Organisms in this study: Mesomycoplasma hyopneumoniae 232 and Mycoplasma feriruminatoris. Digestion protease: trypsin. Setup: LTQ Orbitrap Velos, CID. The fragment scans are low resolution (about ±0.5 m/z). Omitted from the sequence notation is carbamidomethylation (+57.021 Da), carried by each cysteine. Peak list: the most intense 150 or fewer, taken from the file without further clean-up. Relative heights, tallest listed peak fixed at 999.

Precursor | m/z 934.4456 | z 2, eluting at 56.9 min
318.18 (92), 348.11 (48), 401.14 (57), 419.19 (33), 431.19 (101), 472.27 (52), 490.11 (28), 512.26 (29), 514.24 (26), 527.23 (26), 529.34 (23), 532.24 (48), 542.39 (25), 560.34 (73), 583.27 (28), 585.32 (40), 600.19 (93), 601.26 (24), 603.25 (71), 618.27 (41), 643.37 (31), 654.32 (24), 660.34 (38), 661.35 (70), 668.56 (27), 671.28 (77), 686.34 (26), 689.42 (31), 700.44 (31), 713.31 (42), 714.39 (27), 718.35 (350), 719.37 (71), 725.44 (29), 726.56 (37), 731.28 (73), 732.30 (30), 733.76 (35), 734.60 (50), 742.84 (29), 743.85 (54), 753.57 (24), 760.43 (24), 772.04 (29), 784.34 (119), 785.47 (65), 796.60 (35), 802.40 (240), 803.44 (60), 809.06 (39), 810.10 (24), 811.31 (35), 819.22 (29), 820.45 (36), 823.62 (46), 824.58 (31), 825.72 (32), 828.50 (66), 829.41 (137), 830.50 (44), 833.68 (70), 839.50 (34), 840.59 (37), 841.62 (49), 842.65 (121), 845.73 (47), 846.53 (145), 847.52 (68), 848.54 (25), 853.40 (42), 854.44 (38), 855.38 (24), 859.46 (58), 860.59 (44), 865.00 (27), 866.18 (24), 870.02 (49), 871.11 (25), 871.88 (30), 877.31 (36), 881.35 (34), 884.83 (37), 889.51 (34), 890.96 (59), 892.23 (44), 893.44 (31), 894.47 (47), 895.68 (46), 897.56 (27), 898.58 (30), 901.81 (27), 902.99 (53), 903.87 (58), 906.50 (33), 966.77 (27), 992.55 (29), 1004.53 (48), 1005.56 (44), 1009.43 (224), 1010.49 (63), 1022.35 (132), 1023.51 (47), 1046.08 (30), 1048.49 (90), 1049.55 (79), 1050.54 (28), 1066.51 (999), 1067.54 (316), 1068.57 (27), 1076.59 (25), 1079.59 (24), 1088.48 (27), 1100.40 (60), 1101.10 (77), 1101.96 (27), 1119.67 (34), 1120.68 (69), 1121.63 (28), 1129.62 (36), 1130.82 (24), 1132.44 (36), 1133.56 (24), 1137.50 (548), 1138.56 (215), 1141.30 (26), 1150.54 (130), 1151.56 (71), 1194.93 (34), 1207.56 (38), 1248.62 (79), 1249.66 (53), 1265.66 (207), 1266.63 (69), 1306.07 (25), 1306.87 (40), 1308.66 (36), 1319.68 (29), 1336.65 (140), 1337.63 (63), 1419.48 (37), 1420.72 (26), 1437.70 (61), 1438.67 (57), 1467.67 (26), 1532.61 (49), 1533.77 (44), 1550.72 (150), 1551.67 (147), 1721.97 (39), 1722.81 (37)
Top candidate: AISEMAQAGYQGTEIGNK (0.99)
Modifications: none
Chemical formula: C78H126N22O29S
Intensity explained: 62%
Bonds covered: 13 of 17
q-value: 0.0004
From protein: Inosose dehydratase (iolE, Q601Q3)
Measured neutral mass: 1866.877 Da
Ions assigned: 318.18: y3; 401.14: b4; 431.19: y4; 514.24: b5-H2O; 532.24: b5; 560.34: y5; 585.32: b6-H2O; 603.25: b6; 643.37: y6-H2O; 661.35: y6; 713.31: b7-H2O; 718.35: y7; 719.37: y7+i; 731.28: b7; 732.30: b7+i; 784.34: b8-H2O; 802.40: b8; 803.44: b8+i; 829.41: y8-NH3; 830.50: y8-NH3+i; 842.65: y16²⁺; 846.53: y8; 847.52: y8+i; 859.46: b9; 1004.53: b10-H2O; 1009.43: y9; 1010.49: y9+i; 1022.35: b10; 1023.51: b10+i; 1048.49: y10-H2O; 1066.51: y10; 1067.54: y10+i; 1137.50: y11; 1138.56: y11+i; 1150.54: b11; 1151.56: b11+i; 1207.56: b12; 1248.62: y12-NH3; 1249.66: y12-NH3+i; 1265.66: y12; 1266.63: y12+i; 1308.66: b13; 1336.65: y13; 1337.63: y13+i; 1437.70: b14; 1438.67: b14+i; 1467.67: y14; 1550.72: b15; 1551.67: b15+i